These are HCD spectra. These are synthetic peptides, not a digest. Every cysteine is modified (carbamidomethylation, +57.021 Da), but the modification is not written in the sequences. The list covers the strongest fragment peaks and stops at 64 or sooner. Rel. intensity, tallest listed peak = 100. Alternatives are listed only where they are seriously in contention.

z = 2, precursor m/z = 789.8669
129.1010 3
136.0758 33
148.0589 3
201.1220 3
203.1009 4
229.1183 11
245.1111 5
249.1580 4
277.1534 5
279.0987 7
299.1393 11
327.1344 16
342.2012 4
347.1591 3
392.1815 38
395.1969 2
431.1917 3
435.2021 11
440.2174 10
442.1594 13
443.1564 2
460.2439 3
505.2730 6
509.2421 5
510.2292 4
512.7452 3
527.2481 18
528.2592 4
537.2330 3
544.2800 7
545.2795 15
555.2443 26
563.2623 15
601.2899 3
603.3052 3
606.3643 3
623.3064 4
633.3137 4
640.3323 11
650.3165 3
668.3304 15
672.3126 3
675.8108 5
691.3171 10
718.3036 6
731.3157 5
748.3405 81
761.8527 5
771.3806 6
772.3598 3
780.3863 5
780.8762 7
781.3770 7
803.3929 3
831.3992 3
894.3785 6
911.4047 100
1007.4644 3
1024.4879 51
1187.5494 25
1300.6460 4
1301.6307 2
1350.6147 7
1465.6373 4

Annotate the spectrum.
148.0589 = y1 +E | 279.0987 = y2 +M | 435.2021 = y3 +R | 563.2623 = y4 +Q | 691.3171 = y5 +Q | 748.3405 = y6 +G | 911.4047 = y7 +Y | 1024.4879 = y8 +L | 512.7452 = y8²⁺ | 1187.5494 = y9 +Y | 1350.6147 = y10 +Y | 675.8108 = y10²⁺ | 1465.6373 = y11 +D | 229.1183 = b2 +LD | 392.1815 = b3 +Y | 555.2443 = b4 +Y | 668.3304 = b5 +L | 831.3992 = b6 +Y | 731.3157 = y6-NH3 | 894.3785 = y7-NH3 | 1007.4644 = y8-NH3 | 537.2330 = b4-H2O | 650.3165 = b5-H2O | 201.1220 = a2 | 527.2481 = a4 | 640.3323 = a5 | 803.3929 = a6 | 249.1580 = YL-CO internal | 277.1534 = YL internal | 299.1393 = YY-CO internal | 327.1344 = YY internal | 440.2174 = YYL internal | 442.1594 = DYY internal | 136.0758 = immonium Y

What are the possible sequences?
#1 LDYYLYGQQRME: 99%

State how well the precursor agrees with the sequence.
The error is +0.5 ppm relative to the theoretical m/z of 789.8665.